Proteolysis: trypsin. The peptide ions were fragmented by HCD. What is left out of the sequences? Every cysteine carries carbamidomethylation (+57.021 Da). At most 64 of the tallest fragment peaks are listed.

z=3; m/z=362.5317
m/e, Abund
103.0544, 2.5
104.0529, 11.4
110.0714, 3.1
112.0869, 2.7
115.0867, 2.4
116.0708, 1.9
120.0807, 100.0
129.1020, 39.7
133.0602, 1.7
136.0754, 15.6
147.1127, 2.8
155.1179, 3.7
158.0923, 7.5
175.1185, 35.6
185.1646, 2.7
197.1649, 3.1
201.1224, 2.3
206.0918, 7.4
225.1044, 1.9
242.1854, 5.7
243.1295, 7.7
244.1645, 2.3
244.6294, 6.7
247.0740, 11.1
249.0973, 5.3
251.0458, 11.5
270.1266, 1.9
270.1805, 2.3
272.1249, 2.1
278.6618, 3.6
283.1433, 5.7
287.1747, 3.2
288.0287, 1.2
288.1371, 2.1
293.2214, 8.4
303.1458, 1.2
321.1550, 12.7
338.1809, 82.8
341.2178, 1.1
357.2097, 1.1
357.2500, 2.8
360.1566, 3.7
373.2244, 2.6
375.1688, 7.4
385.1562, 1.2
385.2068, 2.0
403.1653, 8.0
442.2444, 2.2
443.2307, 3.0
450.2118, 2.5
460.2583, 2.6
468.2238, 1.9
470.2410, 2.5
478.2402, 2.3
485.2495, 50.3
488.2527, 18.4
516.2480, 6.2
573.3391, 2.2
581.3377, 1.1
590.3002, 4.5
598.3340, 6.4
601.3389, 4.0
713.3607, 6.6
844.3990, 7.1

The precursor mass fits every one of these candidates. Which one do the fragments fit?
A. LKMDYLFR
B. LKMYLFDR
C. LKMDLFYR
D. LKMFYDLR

LKMDLFYR (C). b and y ions matched in the spectrum: 8 for A, 5 for B, 12 for C and 5 for D.

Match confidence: 99%
Peak labels: 104.05 = immonium M, 112.09 = immonium R-NH3, 120.08 = immonium F, 136.08 = immonium Y, 158.09 = y1-NH3, 175.12 = y1, 242.19 = b2, 243.13 = y3++, 244.63 = b4++, 247.07 = int MD, 321.16 = y2-NH3, 338.18 = y2, 360.16 = int MDL, 373.22 = b3, 375.17 = int KMD, 460.26 = a4, 468.22 = y3-NH3, 470.24 = b4-H2O, 478.24 = y7-NH3++, 485.25 = y3, 488.25 = b4, 573.34 = a5, 598.33 = y4, 601.34 = b5, 713.36 = y5, 844.40 = y6